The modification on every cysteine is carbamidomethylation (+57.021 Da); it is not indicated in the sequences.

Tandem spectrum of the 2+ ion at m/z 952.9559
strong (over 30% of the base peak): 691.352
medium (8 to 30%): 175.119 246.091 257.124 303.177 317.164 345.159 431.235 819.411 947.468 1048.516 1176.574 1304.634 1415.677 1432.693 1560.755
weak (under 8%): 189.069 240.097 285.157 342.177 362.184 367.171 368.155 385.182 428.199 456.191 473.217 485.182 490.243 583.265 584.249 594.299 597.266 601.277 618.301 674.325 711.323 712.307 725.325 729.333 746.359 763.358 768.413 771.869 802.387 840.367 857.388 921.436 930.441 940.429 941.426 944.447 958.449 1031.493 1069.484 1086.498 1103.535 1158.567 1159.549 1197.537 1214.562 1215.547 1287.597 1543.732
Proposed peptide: MGGVQQQQTQQPYQQR (confidence 99%)
Mods: none
Theoretical neutral mass: 1903.8959 Da
Share of listed intensity explained: 89%
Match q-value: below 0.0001
Neutral mass: 1903.897 Da
Peaks accounted for:
175.119  y1
303.177  y2
431.235  y3
594.299  y4
691.352  y5
819.411  y6
947.468  y7
1048.516  y8
1176.574  y9
1304.634  y10
1432.693  y11
1560.755  y12
189.069  b2
246.091  b3
345.159  b4
473.217  b5
601.277  b6
729.333  b7
857.388  b8
958.449  b9
1086.498  b10
1214.562  b11
674.325  y5-NH3
802.387  y6-NH3
930.441  y7-NH3
1031.493  y8-NH3
1158.567  y9-H2O
1159.549  y9-NH3
1287.597  y10-NH3
1415.677  y11-NH3
1543.732  y12-NH3
771.869  y12-H2O^2
456.191  b5-NH3
583.265  b6-H2O
584.249  b6-NH3
711.323  b7-H2O
712.307  b7-NH3
840.367  b8-NH3
940.429  b9-H2O
1197.537  b11-NH3
317.164  a4
944.447  precursor-NH3^2
257.124  internal-QQ
285.157  internal-GVQ
342.177  internal-GGVQ
385.182  internal-QQQ
941.426  b9-H2O+i

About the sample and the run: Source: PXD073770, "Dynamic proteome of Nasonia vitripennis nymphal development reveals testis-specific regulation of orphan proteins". Derived from Nasonia vitripennis. Peptides were generated by digestion with trypsin. Run on Q Exactive HF.